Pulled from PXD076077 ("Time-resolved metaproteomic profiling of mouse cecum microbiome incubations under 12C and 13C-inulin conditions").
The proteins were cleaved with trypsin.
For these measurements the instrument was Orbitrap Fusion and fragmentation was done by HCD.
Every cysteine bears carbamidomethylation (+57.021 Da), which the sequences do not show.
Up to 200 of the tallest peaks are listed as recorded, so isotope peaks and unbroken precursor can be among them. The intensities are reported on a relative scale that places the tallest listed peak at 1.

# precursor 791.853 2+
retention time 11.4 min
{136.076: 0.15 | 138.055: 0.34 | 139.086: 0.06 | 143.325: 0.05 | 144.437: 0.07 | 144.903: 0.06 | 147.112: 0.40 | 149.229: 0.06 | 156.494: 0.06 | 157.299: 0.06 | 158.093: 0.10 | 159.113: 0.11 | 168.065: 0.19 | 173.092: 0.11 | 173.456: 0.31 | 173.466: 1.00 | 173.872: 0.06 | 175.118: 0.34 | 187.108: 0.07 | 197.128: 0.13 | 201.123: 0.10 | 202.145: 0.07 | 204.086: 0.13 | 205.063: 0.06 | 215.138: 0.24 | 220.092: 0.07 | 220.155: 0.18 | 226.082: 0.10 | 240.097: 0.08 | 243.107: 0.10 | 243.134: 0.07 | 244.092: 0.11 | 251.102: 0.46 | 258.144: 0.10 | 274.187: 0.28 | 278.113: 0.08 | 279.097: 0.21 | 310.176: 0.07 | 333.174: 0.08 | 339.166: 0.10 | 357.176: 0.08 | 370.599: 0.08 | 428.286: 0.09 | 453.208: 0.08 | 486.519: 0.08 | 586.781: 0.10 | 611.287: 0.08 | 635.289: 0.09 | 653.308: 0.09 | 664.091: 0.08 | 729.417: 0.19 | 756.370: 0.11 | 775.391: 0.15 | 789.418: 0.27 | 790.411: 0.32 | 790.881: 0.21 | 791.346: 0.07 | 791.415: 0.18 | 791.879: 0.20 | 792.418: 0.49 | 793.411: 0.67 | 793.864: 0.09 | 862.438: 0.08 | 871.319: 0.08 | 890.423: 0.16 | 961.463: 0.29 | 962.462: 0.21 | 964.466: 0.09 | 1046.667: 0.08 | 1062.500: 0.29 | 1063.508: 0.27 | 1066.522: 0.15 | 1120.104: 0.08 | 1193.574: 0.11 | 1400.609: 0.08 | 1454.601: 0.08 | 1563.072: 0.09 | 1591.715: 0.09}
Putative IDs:
* DYNQTADEDKEVR, probability 0.99
PTMs: none | Molecular formula: C64H99N19O28 | Explained intensity: 24% | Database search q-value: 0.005 | Precursor neutral mass: 1581.691 Da
Annotated peaks: [(136.076, "imm Y"), (158.093, "y1-NH3"), (175.118, "y1"), (251.102, "a2"), (274.187, "y2"), (279.097, "b2"), (586.781, "y10-H2O^2"), (775.391, "y6"), (890.423, "y7"), (961.463, "y8"), (962.462, "y8 13C"), (1062.500, "y9"), (1063.508, "y9 13C")]